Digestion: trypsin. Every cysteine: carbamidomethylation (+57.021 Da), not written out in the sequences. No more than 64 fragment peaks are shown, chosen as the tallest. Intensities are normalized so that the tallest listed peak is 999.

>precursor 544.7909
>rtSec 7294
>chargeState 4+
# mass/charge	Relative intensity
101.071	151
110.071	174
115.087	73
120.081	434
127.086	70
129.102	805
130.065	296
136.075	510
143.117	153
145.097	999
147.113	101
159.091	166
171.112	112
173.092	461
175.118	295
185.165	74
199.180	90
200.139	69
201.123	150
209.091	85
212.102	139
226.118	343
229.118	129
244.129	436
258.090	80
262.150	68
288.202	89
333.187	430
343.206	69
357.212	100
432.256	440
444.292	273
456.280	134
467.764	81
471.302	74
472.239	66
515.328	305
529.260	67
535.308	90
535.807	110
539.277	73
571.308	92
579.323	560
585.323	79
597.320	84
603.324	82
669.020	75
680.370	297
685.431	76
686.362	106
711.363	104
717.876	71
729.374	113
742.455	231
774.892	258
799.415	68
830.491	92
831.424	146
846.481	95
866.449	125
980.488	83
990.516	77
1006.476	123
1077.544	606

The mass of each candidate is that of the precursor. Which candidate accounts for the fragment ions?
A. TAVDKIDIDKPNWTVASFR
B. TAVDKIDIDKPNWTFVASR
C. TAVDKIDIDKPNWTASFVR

Which one? B, TAVDKIDIDKPNWTFVASR.

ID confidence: very high, 99%
Peak labels: a2 at 145.097; y9 at 1077.544; y5 at 579.323; b2 at 173.092; y4 at 432.256; internal-DK at 244.129; F immonium at 120.081; y3 at 333.187; y6 at 680.370; y1 at 175.118; y13++ at 774.892; W immonium at 159.091; internal-AV-CO at 143.117; internal-ID-CO at 201.123; internal-PN at 212.102; internal-VDKI at 456.280; internal-ID at 229.118; y7 at 866.449; internal-AV at 171.112; internal-DKI at 357.212; y15+++ at 597.320; y8 at 980.488; y10++ at 603.324; y9++ at 539.277; y2 at 262.150; b14++ at 799.415; internal-DKID at 472.239